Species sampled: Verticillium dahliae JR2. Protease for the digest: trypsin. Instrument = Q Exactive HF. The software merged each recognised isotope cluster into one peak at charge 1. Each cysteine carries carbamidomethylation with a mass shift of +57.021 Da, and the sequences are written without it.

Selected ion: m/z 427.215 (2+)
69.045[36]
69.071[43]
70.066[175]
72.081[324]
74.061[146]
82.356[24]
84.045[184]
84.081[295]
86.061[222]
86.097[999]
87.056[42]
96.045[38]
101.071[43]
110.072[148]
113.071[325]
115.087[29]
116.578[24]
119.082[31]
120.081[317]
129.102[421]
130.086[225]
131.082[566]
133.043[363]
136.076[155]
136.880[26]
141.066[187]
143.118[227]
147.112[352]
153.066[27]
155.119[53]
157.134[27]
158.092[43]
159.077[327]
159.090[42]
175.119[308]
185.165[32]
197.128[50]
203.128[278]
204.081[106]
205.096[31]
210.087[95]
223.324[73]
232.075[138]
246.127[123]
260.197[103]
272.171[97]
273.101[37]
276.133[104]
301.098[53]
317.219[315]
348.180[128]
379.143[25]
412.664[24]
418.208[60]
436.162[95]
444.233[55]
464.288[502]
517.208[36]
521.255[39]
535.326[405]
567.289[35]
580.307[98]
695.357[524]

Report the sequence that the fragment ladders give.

Given a precursor m/z of 427.215 and a charge of 2+, the neutral mass equals 852.415 Da.

y series, C-terminal end first, starting from the mass of water plus a proton (19.018):
y1 147.112: +128.094 = K
y2 260.197: +113.085 = L/I
y3 317.219: +57.022 = G
y4 464.288: +147.069 = F
y5 535.326: +71.038 = A
y6 695.357: +160.031 = C(+57.02)
From the last y ion to the whole peptide (MH+): 158.07 = possibly A + S, or G + T

From these steps alone: [gap 158.07]CAFGLK. Any L could be I.

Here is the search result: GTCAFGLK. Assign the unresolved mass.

158.07 Da is GT, whose residues add up to 158.069.
The whole peptide comes to 852.416 Da, against 852.415 measured.

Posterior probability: 99%
Annotation:
y1	147.112
y2	260.197
y3	317.219
y4	464.288
y5	535.326
y6	695.357
y6 2+	348.180
b2	159.077
y1-H2O	129.102
y1-NH3	130.086
b2-H2O	141.066
b3-H2O	301.098
a2	131.082
precursor-H2O 2+	418.208
internal CA-CO	204.081
internal FG	205.096
internal CA	232.075
internal AFG	276.133
internal CAF	379.143
internal CAFG	436.162
immonium T	74.061
immonium K-NH3	84.081
immonium L/I	86.097
immonium F	120.081
immonium C(cam)	133.043